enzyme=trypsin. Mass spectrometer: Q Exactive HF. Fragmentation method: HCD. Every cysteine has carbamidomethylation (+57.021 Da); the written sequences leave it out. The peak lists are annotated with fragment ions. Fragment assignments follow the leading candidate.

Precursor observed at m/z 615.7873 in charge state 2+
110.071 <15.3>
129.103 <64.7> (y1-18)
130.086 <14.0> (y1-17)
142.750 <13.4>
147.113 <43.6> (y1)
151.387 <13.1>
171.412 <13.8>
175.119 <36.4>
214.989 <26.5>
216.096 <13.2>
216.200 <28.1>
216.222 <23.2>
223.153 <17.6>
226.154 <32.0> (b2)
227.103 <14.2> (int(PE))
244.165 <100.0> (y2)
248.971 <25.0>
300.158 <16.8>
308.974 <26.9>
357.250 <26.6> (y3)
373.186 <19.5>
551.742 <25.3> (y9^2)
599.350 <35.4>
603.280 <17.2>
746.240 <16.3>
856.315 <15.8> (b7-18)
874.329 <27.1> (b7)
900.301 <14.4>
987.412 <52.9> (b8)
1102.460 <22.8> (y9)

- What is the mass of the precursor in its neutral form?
  1229.560 Da [(m/z − 1.00728) × 2].

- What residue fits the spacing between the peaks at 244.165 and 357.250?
  They sit 113.085 apart, and that matches leucine or isoleucine (L/I) (residue mass 113.084).

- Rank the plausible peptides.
  KPEDCEDLPK
Certainty: 0.99
Could also be: none found

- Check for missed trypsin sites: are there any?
  No, none.

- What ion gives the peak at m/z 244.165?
  The ion y2 accounts for m/z 244.165: the last 2 residues (PK), charge 1+.

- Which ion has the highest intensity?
  Assignment for m/z 244.165: y2, i.e. the last 2 residues (PK), charge 1+.